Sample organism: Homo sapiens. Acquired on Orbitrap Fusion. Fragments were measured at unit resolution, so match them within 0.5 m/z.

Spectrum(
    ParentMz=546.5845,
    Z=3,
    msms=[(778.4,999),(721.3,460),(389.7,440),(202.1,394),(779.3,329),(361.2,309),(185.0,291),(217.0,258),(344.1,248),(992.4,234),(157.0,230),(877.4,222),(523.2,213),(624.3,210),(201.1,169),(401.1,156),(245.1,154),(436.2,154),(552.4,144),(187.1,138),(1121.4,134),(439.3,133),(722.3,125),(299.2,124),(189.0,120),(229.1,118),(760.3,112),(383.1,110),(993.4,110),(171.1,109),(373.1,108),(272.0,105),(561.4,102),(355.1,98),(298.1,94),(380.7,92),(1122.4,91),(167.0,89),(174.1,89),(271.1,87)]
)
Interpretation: SNSEVEDVGPTSHNR[Label:13C(6)15N(4)]
Assignment confidence: high, 99%
Mods: a heavy SILAC label on R15; Chemical formula: C58[13C]6H102N18[15N]4O28; Theoretical neutral mass: 1636.7317 Da; Mass error: +0.0 ppm; Intensity explained: 73%; Species: Homo sapiens
Peak labels: 299.2 = y2, 436.2 = y3, 523.2 = y4, 624.3 = y5, 721.3 = y6, 361.2 = y6++, 778.4 = y7, 389.7 = y7++, 877.4 = y8, 439.3 = y8++, 992.4 = y9, 1121.4 = y10, 561.4 = y10++, 202.1 = b2, 760.3 = y7-H2O, 552.4 = y10-H2O++, 271.1 = b3-H2O, 272.0 = b3-NH3, 401.1 = b4-NH3, 174.1 = a2, 185.0 = y1 or b2-NH3, 722.3 = y6 isotope, 779.3 = y7 isotope, 993.4 = y9 isotope, 1122.4 = y10 isotope